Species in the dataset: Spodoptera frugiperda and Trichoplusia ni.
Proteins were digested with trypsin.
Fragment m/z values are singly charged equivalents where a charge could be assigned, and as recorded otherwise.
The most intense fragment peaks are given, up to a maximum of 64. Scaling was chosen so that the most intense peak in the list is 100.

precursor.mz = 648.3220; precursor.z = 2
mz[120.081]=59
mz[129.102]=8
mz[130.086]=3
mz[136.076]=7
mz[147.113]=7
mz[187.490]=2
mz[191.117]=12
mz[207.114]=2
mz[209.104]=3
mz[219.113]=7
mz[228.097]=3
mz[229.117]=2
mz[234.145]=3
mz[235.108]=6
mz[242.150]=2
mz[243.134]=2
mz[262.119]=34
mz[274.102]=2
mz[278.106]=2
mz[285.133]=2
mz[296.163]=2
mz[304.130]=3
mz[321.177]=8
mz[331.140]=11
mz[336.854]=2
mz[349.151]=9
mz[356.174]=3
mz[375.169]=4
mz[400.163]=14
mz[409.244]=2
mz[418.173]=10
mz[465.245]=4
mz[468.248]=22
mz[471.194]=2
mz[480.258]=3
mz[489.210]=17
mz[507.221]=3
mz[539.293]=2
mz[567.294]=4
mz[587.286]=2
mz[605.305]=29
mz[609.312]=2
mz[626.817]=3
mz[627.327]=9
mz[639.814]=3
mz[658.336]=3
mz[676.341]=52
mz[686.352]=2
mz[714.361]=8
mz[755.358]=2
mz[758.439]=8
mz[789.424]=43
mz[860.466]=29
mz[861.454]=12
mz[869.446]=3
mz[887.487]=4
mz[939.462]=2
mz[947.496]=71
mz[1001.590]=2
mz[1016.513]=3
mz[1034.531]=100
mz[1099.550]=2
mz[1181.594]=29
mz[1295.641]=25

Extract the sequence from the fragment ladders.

Precursor m/z 648.3220 at 2+ works out to 1294.629 Da neutral mass.

The y series goes from the C-terminus, and its starting value is water plus a proton (19.018):
y1 147.113: +128.095 = K
y2 234.145: +87.032 = S
y3 321.177: +87.032 = S
y4 468.248: +147.071 = F
y5 605.305: +137.057 = H
y6 676.341: +71.036 = A
y7 789.424: +113.083 = L/I
y8 860.466: +71.042 = A
y9 947.496: +87.030 = S
y10 1034.531: +87.035 = S
y11 1181.594: +147.063 = F
Step from the last y ion to MH+: 114.04 = maybe N, or G + G

b series, read from the N-terminus, beginning at a proton (1.007):
b2 262.119: +261.112 = a gap that may be F + N (this step gives no order)
b3 349.151: +87.032 = S
b5 507.221: +158.070 = a gap that may be A + S, or G + T (this step gives no order)

Reading, N- to C-terminus: [114.04]FSSALAHFSSK (unresolved stretches are given as masses). Any L could be I.

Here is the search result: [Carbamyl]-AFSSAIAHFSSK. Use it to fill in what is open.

Gap 114.04 -> [Carbamyl]-A (114.043)
Total: 1294.631 Da calculated, 1294.629 Da from the precursor.

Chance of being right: 0.90
Peak annotations:
ion	m/z
F immonium	120.081
y1-H2O	129.102
y1-NH3	130.086
y1	147.113
int(FS-CO)	207.114
int(AH)	209.104
y2	234.145
int(FS)	235.108
b2	262.119
int(HF)	285.133
y3	321.177
b3-H2O	331.140
b3	349.151
int(AHF)	356.174
b4-H2O	418.173
y9-H2O 2+	465.245
y4	468.248
b5-H2O	489.210
b5	507.221
y5	605.305
p-NH3 2+	639.814
y6-H2O	658.336
y6	676.341
y7	789.424
y8	860.466
y9	947.496
y10-H2O	1016.513
y10	1034.531
y11	1181.594
p	1295.641